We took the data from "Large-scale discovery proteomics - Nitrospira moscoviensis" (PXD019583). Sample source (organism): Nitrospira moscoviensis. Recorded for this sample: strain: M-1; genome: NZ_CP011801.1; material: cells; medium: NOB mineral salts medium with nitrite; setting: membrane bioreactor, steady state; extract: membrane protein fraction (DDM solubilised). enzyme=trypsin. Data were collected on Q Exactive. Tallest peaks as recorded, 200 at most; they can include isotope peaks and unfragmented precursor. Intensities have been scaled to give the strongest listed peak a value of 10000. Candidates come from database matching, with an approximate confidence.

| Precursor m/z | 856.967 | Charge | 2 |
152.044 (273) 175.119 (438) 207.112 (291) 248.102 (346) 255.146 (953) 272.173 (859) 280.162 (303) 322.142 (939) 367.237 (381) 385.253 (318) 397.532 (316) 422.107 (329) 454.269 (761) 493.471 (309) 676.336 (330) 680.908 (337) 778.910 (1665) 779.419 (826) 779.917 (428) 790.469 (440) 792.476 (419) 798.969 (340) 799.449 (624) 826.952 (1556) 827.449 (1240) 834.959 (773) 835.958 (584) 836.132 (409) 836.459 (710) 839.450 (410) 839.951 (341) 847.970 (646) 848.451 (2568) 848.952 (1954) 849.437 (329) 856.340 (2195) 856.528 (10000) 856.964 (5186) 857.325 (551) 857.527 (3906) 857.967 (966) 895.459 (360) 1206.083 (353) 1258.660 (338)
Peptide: AYSVPGRPENTRLPR
How sure: 90%
Modifications: none
Calculated mass: 1711.9118 Da
Backbone bonds with an ion: 4 of 14
Source protein: Putative Vitamin B12 transporter BtuB (NITMOv2_1830, A0A0K2GBC1)
Protein positions: 565-579
Neutral mass: 1711.919 Da
Stretches of unproven order: A1-S3, V4-R12
Annotated peaks: 856.964 p++ | 848.451 p-NH3++ | 848.952 p-NH3++ isotope | 255.146 y2-NH3+ | 322.142 b3+ | 272.173 y2+ | 847.970 p-H2O++ | 175.119 y1+ | 385.253 y3+ | 207.112 a2+